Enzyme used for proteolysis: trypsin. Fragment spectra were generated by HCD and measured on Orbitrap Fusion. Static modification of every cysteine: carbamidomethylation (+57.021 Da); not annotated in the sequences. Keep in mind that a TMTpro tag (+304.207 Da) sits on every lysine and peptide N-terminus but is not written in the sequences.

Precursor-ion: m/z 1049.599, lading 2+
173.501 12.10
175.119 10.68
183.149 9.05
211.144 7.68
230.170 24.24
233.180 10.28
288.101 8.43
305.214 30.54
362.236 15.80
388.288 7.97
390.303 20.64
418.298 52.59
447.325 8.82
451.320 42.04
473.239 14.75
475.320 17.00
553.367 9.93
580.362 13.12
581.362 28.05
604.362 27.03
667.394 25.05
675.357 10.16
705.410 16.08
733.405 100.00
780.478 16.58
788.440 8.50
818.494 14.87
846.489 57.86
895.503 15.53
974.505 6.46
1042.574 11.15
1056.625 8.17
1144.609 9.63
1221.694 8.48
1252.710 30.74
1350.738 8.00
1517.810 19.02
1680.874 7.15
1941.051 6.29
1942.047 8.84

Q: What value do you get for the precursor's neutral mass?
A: 2097.183 Da, from (m/z − 1.00728) × 2.

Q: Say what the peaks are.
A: 451.32: y1+ +K; 580.36: y2+ +E; 667.39: y3+ +S; 780.48: y4+ +I; 895.50: y5+ +D; 1042.57: y6+ +F; 1252.71: y8+ +PI; 362.24: b1+ +G; 475.32: b2+ +L; 604.36: b3+ +E; 733.41: b4+ +E; 846.49: b5+ +I; 1056.63: b7+ +PI; 447.33: a2+; 705.41: a4+; 818.49: a5+; 183.15: IP-CO internal; 211.14: IP internal; 473.24: PIFD internal; 305.21: cleaved tag

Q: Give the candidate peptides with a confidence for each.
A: GLEEIPIFDISEK (confidence 0.99)

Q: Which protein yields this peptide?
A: Telomere-associated protein RIF1 (Rif1, A0A8I6AHX2), residues 2329 to 2341 (not unique: other genes encoding it, 1).

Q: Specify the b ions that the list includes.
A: b1, b2, b3, b4, b5 and b7.

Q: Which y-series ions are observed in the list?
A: y1, y2, y3, y4, y5, y6 and y8.